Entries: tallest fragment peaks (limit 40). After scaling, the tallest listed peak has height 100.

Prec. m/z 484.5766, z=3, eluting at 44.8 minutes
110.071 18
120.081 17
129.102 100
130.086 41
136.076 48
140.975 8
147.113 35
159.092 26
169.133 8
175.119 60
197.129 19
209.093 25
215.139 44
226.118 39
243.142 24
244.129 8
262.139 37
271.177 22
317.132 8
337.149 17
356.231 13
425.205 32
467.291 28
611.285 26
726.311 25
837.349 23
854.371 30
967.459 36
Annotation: 129.102 (y1-H2O) | 130.086 (y1-NH3) | 136.076 (Y immonium) | 147.113 (y1) | 159.092 (W immonium) | 215.139 (a2) | 243.142 (b4++) | 244.129 (y2-H2O) | 262.139 (y2) | 356.231 (internal-NKI) | 425.205 (y3) | 611.285 (y4) | 726.311 (y5) | 837.349 (y6-NH3) | 854.371 (y6) | 967.459 (y7)
Interpretation: LENKIQDWYDK
P(correct): 0.99
Modified residues: none
Molecular formula: C66H98N16O21
Theoretical neutral mass: 1450.7092 Da
Mass error: -0.9 ppm
Intensity explained: 67%
Bonds covered: 7 of 10
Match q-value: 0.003
From protein: Keratin, type I cytoskeletal 9 (KRT9, P35527)
Residues: 181-191
Measured neutral mass: 1450.708 Da

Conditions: The sample originates from Homo sapiens. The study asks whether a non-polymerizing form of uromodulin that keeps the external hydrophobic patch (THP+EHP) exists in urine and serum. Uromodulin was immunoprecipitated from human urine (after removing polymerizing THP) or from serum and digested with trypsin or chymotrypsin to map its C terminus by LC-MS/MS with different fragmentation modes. The sample: material: urine; method: Orbitrap Exploris 480, FAIMS 3 compensation voltages, 180 min gradient. Protein cleavage by trypsin. Fragmentation = HCD.